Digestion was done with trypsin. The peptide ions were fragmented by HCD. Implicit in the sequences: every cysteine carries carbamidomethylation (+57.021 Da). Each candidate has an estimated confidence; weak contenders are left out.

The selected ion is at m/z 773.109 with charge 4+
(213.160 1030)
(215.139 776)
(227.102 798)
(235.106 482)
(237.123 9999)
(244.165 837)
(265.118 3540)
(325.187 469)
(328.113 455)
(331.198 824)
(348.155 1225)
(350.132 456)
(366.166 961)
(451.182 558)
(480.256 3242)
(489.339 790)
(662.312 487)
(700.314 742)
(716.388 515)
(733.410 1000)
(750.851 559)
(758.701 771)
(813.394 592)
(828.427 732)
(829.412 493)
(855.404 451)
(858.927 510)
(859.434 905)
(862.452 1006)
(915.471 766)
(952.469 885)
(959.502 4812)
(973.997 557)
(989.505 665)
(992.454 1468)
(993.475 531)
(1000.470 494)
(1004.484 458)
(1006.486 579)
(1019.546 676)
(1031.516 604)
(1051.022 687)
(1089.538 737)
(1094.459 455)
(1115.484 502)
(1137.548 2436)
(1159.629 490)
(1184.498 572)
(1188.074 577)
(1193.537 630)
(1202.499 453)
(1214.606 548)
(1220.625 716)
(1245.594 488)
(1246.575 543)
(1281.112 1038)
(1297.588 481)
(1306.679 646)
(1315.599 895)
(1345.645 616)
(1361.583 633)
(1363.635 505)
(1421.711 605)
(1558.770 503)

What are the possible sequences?
TYTYADTPDDFQLHN[+0.9840]FSLPEEDTKLK, 0.95

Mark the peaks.
ion	m/z
internal-PE	227.102
internal-YA	235.106
a2	237.123
b2	265.118
internal-PDD	328.113
b3-18	348.155
internal-YAD	350.132
b3	366.166
internal-TYAD	451.182
y8^2	480.256
y4	489.339
internal-PEEDTK	700.314
y6-17	716.388
y6	733.410
y19^3	758.701
y7	862.452
y8	959.502
y16^2	973.997
y17^2	1031.516
y19^2	1137.548
y10	1159.629
y20^2	1188.074
y21^2	1245.594
y22^2	1281.112
y11	1306.679
y12	1421.711
y13	1558.770

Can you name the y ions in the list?
y4, y6, y7, y8, y10, y11, y12, y13, y16, y17, y19, y20, y21 and y22.

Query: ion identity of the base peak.
The m/z 237.123 peak is a2, meaning the first 2 residues (TY), charge 1+, minus CO.

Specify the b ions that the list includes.
b2 and b3.

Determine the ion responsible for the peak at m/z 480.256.
Peak m/z 480.256 -> y8^2: the last 8 residues (PEEDTKLK), charge 2+.